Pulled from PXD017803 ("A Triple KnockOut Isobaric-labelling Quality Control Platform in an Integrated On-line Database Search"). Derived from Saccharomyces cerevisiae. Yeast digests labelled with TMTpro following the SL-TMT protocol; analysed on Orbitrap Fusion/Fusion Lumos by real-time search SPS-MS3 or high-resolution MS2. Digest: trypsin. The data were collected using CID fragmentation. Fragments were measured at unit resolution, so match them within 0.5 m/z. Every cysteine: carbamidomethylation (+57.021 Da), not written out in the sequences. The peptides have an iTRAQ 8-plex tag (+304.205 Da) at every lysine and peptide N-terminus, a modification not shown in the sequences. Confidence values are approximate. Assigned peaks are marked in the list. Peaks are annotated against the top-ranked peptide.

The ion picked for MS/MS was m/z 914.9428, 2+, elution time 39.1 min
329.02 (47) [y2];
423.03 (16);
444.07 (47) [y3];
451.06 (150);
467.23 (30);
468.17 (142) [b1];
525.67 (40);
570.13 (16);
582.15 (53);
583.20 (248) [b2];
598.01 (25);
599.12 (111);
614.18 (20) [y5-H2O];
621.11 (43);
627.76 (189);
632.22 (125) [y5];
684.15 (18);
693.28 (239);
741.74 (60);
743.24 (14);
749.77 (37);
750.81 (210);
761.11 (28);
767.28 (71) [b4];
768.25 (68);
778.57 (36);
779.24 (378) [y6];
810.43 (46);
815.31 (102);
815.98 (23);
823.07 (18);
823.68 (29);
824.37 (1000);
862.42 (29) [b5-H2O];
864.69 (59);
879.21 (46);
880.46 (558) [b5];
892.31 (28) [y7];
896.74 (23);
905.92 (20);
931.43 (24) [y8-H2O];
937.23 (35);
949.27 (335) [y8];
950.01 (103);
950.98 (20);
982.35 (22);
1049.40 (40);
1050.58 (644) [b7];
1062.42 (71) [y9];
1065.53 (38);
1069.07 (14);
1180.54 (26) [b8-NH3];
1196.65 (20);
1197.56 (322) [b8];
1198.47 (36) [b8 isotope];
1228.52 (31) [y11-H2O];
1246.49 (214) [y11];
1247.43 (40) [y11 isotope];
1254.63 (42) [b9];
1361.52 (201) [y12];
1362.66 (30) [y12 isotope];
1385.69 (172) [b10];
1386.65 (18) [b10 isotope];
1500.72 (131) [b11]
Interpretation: YDPSIGIFGMDFY - firm
Modifications: only the fixed ones
Elemental formula: C80[13C]7H121N16[15N]O24S
Calculated monoisotopic mass: 1827.8696 Da
Precursor mass error: +0.8 ppm
Explained intensity: 57%
Bond coverage: 10 of 12
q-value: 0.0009
Cleavage: one end was not made by the enzyme
Order taken from the database: P3-S4, F12-Y13